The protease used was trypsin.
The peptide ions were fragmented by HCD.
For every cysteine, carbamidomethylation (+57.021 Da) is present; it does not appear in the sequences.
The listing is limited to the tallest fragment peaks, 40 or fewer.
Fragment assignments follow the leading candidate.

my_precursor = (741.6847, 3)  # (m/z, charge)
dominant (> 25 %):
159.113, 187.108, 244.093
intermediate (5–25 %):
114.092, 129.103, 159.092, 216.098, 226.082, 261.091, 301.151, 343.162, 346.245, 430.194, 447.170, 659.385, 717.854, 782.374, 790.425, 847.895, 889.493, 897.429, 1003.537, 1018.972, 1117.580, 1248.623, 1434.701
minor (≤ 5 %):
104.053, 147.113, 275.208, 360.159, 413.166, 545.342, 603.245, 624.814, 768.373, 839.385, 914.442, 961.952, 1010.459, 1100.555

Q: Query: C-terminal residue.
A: K (lysine).

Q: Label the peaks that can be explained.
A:
147.11,y1 +K
275.21,y2 +K
346.25,y3 +A
545.34,y5 +AQ
659.39,y6 +N
790.43,y7 +M
889.49,y8 +V
1003.54,y9 +N
1117.58,y10 +N
1248.62,y11 +M
624.81,y11^2+
1434.70,y12 +W
717.85,y12^2+
782.37,y13^2+ +E
847.90,y14^2+ +M
897.43,y15^2+ +V
961.95,y16^2+ +E
1018.97,y17^2+ +N
187.11,b2 +SV
301.15,b3 +N
430.19,b4 +E
129.10,y1-H2O
1100.56,y10-NH3
839.39,y14-NH3^2+
1010.46,y17-NH3^2+
413.17,b4-NH3
159.11,a2
216.10,int(NE-CO)
226.08,int(NE-H2O)
244.09,int(NE)
261.09,int(ME)
343.16,int(VNE)
360.16,int(EVM)
447.17,int(MEW)
104.05,immonium M
159.09,immonium W

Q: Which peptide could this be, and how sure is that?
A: SVNEVMEWMNNVMNAQAKK
Probability: 99%

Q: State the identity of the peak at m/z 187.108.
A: Identity of m/z 187.108: b2 - the first 2 residues (SV), charge 1+.

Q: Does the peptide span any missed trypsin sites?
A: Yes; the enzyme missed 1, after K18.